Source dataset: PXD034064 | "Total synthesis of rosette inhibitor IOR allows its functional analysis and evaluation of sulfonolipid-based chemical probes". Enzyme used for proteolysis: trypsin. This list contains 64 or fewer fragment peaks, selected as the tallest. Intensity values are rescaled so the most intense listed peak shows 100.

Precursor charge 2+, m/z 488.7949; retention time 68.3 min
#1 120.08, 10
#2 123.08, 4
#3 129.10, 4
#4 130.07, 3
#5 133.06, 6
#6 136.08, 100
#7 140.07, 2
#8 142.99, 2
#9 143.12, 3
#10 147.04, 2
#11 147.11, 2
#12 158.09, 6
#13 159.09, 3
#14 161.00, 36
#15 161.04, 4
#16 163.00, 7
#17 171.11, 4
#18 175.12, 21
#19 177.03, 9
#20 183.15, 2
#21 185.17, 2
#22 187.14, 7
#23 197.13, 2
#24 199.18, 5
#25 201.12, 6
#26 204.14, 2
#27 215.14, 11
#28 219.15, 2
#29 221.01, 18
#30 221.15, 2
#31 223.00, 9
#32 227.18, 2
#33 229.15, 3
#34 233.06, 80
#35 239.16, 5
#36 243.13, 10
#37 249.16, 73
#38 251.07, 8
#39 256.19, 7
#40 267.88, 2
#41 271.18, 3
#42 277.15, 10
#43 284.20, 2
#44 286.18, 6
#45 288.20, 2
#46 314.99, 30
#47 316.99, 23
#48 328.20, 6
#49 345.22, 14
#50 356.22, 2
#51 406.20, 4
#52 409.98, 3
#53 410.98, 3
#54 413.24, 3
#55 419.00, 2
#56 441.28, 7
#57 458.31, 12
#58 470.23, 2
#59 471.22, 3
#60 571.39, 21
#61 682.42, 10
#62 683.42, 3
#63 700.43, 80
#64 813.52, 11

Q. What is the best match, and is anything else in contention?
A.
#1 YIELLGIR, 99%

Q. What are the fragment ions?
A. imm. Y = 136.08; y6 = 700.43; a2 = 249.16; y1 = 175.12; y5 = 571.39; y3 = 345.22; y4 = 458.31; internal-IE-CO = 215.14; y7 = 813.52; b2 = 277.15; internal-IE = 243.13; y6-H2O = 682.42; y4-NH3 = 441.28; y1-NH3 = 158.09; y3-NH3 = 328.20; internal-LL-CO = 199.18; b3 = 406.20; internal-LG = 171.11; internal-ELLG = 413.24; y2-NH3 = 271.18; internal-LG-CO = 143.12; internal-IEL = 356.22; internal-LLG = 284.20; y2 = 288.20; internal-LL = 227.18

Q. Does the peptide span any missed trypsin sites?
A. Count: 0.

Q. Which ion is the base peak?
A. That peak, m/z 136.08, is imm. Y: the immonium ion of tyrosine.

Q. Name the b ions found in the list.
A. b2 and b3.

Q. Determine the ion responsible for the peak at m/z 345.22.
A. m/z 345.22 = y3; the last 3 residues (GIR), charge 1+.